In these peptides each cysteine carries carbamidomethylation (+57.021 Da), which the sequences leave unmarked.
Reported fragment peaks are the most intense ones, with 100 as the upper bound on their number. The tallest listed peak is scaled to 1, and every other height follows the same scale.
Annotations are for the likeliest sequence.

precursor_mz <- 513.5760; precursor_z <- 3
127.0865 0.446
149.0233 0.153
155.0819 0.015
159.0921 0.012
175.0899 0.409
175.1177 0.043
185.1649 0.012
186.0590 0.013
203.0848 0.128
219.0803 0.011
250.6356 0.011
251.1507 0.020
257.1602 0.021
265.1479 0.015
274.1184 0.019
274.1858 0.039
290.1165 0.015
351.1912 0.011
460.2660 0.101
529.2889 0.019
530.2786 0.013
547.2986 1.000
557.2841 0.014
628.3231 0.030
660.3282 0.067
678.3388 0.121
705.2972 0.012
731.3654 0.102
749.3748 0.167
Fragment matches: 175.1177 y1 | 274.1858 y2 | 460.2660 y3 | 547.2986 y4 | 678.3388 y5 | 749.3748 y6 | 257.1602 y2-NH3 | 529.2889 y4-H2O | 265.1479 y4-H2O++ | 660.3282 y5-H2O | 731.3654 y6-H2O | 175.0899 internal-AM-CO | 203.0848 internal-AM | 219.0803 internal-MS | 274.1184 internal-SW | 290.1165 internal-AMS | 159.0921 imm(W)
Possible peptides:
1) GFTFSSYAMSWVR (prob. 99%)
Error: +2.5 ppm; Matched intensity: 75%; Bond coverage: 6 of 12; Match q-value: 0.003; Protein match: Immunoglobulin heavy variable 3-23 (IGHV3-23, P01764); Taxon: Homo sapiens; Precursor neutral mass: 1537.706 Da; Cleavage: one end was not made by the enzyme; Order not fixed by the main ion series: G1-Y7

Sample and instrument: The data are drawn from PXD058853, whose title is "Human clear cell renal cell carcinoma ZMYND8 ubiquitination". Organism of origin: Homo sapiens. Recorded for this sample: strain: HEK293T; material: cell lysate immunoprecipitate; genotype: overexpression of tagged ZMYND8, ubiquitin and SPOP. Cleaved with trypsin. Acquisition was done on LTQ Orbitrap Elite. Charge deconvolution was applied to those fragments whose charge was readable.